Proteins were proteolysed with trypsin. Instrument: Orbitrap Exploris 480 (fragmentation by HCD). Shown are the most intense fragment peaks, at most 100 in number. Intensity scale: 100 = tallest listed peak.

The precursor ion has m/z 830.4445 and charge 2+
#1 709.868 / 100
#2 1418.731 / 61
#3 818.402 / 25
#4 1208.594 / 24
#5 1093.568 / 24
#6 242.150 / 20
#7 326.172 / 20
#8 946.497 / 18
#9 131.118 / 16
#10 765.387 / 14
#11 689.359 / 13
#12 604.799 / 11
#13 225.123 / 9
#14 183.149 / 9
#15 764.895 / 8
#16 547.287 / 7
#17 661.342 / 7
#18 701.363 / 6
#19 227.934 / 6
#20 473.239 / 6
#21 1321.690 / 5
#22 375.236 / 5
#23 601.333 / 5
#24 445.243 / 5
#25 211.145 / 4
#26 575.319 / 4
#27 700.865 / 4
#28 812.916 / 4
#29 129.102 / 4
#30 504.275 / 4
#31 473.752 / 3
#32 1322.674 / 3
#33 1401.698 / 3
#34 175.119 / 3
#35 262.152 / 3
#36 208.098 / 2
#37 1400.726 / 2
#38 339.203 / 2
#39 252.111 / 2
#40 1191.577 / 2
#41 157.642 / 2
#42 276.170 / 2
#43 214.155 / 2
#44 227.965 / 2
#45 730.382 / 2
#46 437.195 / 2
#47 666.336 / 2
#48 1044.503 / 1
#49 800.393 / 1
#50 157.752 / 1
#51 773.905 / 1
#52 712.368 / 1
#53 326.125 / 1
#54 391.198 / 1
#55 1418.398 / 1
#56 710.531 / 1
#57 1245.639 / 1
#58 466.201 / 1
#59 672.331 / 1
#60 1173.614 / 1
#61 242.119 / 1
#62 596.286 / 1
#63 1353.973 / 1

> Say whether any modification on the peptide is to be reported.
None.

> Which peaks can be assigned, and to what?
mz,ion
175.119,y1
262.152,y2
375.236,y3
504.275,y4
575.319,y5
689.359,y6
818.402,y7
946.497,y8
473.752,y8++
1093.568,y9
547.287,y9++
1208.594,y10
604.799,y10++
661.342,y11++
1418.731,y12
709.868,y12++
773.905,y13++
242.150,b2
339.203,b3
672.331,y6-NH3
800.393,y7-H2O
1191.577,y10-NH3
596.286,y10-NH3++
1400.726,y12-H2O
1401.698,y12-NH3
700.865,y12-H2O++
764.895,y13-H2O++
765.387,y13-NH3++
225.123,b2-NH3
214.155,a2
183.149,internal PL-CO
211.145,internal PL
276.170,internal FK
326.172,internal PLD
391.198,internal DFK
473.239,internal PLDF
601.333,internal PLDFK
730.382,internal PLDFKE
701.363,y12-H2O++ 13C

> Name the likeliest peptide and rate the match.
LQPLDFKENAELSR (secure)

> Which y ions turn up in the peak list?
y1, y2, y3, y4, y5, y6, y7, y8, y9, y10, y11, y12 and y13.

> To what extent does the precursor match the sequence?
Calculation gives m/z 830.4387, hence an error of +7.0 ppm.